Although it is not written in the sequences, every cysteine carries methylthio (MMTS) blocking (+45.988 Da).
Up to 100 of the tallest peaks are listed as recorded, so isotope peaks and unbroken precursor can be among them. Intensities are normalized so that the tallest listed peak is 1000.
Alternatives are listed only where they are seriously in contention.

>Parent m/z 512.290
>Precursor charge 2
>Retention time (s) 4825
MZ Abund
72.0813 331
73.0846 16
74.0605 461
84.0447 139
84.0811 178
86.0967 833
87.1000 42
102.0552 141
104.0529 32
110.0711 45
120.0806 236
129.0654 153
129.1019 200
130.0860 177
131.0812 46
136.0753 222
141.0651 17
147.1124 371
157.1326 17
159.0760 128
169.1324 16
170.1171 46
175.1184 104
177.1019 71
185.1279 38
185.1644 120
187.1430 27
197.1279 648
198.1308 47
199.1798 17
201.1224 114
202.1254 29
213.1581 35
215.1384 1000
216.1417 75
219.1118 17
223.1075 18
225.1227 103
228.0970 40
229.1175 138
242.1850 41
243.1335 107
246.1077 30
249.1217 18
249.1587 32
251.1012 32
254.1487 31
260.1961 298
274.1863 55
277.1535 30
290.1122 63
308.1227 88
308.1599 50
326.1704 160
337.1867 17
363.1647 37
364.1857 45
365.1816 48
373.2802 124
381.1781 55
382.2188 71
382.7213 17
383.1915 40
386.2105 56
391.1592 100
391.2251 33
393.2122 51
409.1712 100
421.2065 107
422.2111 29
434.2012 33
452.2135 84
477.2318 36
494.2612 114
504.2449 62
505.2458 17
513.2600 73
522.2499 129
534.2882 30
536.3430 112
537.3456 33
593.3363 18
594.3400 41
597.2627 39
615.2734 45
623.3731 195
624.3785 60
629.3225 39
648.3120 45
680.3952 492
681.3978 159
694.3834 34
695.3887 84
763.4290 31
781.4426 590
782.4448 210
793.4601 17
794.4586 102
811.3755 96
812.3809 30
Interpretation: EITGSYIIK, 0.99
PTMs: none
Chemical formula: C47H78N10O15
Monoisotopic mass: 1022.5648 Da
Matched intensity: 65%
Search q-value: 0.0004
Protein: Lysine--tRNA ligase, cytoplasmic (KRS1, P15180)
Protein positions: 367-375
Organism: Saccharomyces cerevisiae
Neutral mass: 1022.565 Da
Stretches of unproven order: E1-I2
What each peak is: 74.0605: Imm-T, 84.0447: Imm-E-H2O, 84.0811: Imm-K-NH3, 86.0967: Imm-L/I, 87.1000: Imm-L/I+i, 102.0552: a1, 129.1019: y1-H2O, 130.0860: y1-NH3, 131.0812: internal TG-CO, 136.0753: Imm-Y, 141.0651: internal TG-H2O, 147.1124: y1, 159.0760: internal TG, 215.1384: a2, 216.1417: a2+i, 223.1075: internal SY-CO, 225.1227: b2-H2O, 228.0970: internal TGS-H2O, 242.1850: y2-H2O, 243.1335: b2, 246.1077: internal TGS, 249.1587: internal YI-CO, 251.1012: internal SY, 260.1961: y2, 277.1535: internal YI, 290.1122: internal GSY-H2O, 308.1227: internal GSY, 326.1704: b3-H2O, 364.1857: internal SYI, 373.2802: y3, 382.2188: y7-H2O^2, 382.7213: y7-H2O^2+i, 383.1915: b4-H2O, 391.2251: y7^2, 409.1712: internal TGSY, 421.2065: internal GSYI, 422.2111: internal GSYI+i, 536.3430: y4, 537.3456: y4+i, 623.3731: y5, 624.3785: y5+i, 680.3952: y6, 681.3978: y6+i, 763.4290: y7-H2O, 781.4426: y7, 782.4448: y7+i

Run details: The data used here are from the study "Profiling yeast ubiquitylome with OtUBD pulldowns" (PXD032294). Species: Saccharomyces cerevisiae. Sample details: material: whole cell lysate, affinity pulldown eluate; medium: YPD; time: mid-exponential phase. Protein cleavage by trypsin. Mass spectrometer: Q Exactive.